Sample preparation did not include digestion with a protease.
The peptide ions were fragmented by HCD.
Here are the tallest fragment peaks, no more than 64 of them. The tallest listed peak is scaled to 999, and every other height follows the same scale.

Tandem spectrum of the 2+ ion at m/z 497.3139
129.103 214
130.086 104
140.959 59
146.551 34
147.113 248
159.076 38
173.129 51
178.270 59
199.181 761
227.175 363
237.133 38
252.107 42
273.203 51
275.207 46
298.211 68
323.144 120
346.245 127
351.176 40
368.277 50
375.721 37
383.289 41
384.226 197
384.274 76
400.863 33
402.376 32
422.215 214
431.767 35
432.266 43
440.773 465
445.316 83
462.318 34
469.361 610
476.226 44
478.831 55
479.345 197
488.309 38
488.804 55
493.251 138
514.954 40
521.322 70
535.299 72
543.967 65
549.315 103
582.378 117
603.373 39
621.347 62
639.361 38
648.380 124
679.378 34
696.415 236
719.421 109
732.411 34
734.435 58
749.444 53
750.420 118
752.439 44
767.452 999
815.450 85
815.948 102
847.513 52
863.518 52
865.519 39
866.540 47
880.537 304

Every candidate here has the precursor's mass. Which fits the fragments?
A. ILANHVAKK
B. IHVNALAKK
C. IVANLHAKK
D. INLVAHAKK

Candidate A.

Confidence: almost certain
Matched peaks:
- y1, 147.113
- y2, 275.207
- y3, 346.245
- y4, 445.316
- y5, 582.378
- y6, 696.415
- y7, 767.452
- y7++, 384.226
- y8, 880.537
- y8++, 440.773
- b2, 227.175
- b3, 298.211
- b5, 549.315
- b6, 648.380
- b7, 719.421
- b8, 847.513
- y1-H2O, 129.103
- y1-NH3, 130.086
- y7-NH3, 750.420
- y7-NH3++, 375.721
- y8-NH3, 863.518
- a2, 199.181
- a5, 521.322
- precursor-H2O++, 488.309
- precursor-NH3++, 488.804
- int HV, 237.133
- int ANH, 323.144
- int NHV, 351.176
- int ANHV, 422.215